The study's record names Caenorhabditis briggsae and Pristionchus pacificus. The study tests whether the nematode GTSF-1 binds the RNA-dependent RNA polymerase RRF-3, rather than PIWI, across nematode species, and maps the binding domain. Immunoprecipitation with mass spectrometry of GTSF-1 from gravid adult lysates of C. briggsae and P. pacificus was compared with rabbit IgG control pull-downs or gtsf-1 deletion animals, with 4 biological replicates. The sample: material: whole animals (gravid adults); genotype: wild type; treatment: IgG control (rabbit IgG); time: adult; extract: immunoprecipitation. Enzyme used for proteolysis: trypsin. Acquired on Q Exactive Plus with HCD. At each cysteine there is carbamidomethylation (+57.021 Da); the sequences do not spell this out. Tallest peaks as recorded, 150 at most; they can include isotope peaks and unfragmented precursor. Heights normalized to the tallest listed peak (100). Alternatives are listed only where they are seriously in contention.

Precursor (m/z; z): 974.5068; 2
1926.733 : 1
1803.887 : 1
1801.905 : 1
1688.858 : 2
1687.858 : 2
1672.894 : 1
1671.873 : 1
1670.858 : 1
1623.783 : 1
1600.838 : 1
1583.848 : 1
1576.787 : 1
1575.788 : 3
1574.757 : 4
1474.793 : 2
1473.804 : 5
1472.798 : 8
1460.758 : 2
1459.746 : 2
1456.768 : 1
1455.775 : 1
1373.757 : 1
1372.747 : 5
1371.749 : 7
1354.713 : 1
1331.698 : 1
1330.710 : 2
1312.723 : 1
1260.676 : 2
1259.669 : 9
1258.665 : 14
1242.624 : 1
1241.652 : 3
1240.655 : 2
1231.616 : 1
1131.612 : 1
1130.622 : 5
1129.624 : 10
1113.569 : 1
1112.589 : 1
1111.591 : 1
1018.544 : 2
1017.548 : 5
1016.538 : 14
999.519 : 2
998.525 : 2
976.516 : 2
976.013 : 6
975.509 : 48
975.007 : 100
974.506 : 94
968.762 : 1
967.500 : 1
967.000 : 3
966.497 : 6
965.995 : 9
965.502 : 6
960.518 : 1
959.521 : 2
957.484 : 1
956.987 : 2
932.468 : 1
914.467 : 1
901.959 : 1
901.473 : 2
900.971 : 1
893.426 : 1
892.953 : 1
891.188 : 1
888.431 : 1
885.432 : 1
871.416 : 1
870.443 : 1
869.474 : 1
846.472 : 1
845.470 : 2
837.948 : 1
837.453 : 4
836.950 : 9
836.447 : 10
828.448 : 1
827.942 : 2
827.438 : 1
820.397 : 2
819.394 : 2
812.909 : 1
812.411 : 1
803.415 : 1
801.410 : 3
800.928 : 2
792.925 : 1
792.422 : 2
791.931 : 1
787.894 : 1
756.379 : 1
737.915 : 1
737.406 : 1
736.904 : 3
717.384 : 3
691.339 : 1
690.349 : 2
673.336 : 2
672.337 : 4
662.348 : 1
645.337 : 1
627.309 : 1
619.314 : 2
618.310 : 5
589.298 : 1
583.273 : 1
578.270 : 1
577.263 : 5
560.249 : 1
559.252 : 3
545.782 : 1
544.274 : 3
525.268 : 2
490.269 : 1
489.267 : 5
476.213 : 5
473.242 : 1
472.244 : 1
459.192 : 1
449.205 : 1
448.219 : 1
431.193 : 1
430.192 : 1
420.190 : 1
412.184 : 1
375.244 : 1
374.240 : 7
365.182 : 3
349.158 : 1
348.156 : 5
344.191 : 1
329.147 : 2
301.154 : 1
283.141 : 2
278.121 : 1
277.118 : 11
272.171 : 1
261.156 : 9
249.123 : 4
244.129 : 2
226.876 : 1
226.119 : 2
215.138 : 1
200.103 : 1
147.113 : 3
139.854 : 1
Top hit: FEAQTIELGNKVEDLNK
Assignment confidence: 99%
Molecular formula: C85H138N22O30
Monoisotopic mass: 1946.9949 Da
Precursor mass error: +2.1 ppm
Intensity explained: 90%
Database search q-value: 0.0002
Taxon: Pristionchus pacificus
Observed mass: 1946.999 Da
Order taken from the database: none
Peak identities:
147.113 y1
200.103 int(AQ)
215.138 int(TI)
244.129 y2-NH3
249.123 a2
261.156 y2
277.118 b2
278.121 b2 iso1
283.141 int(AQT-H2O)
301.154 int(AQT)
329.147 int(EAQ)
348.156 b3
349.158 b3 iso1
374.240 y3
375.244 y3 iso1
430.192 int(EAQT)
448.219 a4
459.192 b4-NH3
472.244 y4-NH3
476.213 b4
489.267 y4
490.269 y4 iso1
559.252 b5-H2O
577.263 b5
578.270 b5 iso1
618.310 y5
619.314 y5 iso1
662.348 a6
672.337 b6-H2O
673.336 b6-H2O iso1
690.349 b6
717.384 y6
736.904 y13^2+
737.406 y13^2+ iso1
737.915 y13^2+ iso2
787.894 b14^2+
791.931 y14-H2O^2+
792.422 y14-NH3^2+
792.925 y14-NH3^2+ iso1
800.928 y14^2+
819.394 b7
820.397 b7 iso1
827.438 y15-H2O^2+
827.942 y15-NH3^2+
828.448 y15-NH3^2+ iso1
836.447 y15^2+
836.950 y15^2+ iso1
837.453 y15^2+ iso2
837.948 y15^2+ iso3
845.470 y7
846.472 y7 iso1
900.971 y16^2+
901.473 y16^2+ iso1
914.467 b8-H2O
932.468 b8
959.521 y8
960.518 y8 iso1
965.502 p-H2O^2+
965.995 p-NH3^2+
966.497 p-NH3^2+ iso1
967.000 p-NH3^2+ iso2
967.500 p-NH3^2+ iso3
974.506 p^2+
975.007 p^2+ iso1
975.509 p^2+ iso2
976.013 p^2+ iso3
998.525 y9-H2O
999.519 y9-NH3
1016.538 y9
1017.548 y9 iso1
1018.544 y9 iso2
1112.589 y10-NH3
1129.624 y10
1130.622 y10 iso1
1240.655 y11-H2O
1241.652 y11-NH3
1258.665 y11
1259.669 y11 iso1
1260.676 y11 iso2
1330.710 b12
1354.713 y12-NH3
1371.749 y12
1372.747 y12 iso1
1373.757 y12 iso2
1455.775 y13-NH3
1456.768 y13-NH3 iso1
1459.746 b13
1460.758 b13 iso1
1472.798 y13
1473.804 y13 iso1
1574.757 b14
1583.848 y14-NH3
1600.838 y14
1671.873 y15
1687.858 b15
1688.858 b15 iso1
1801.905 b16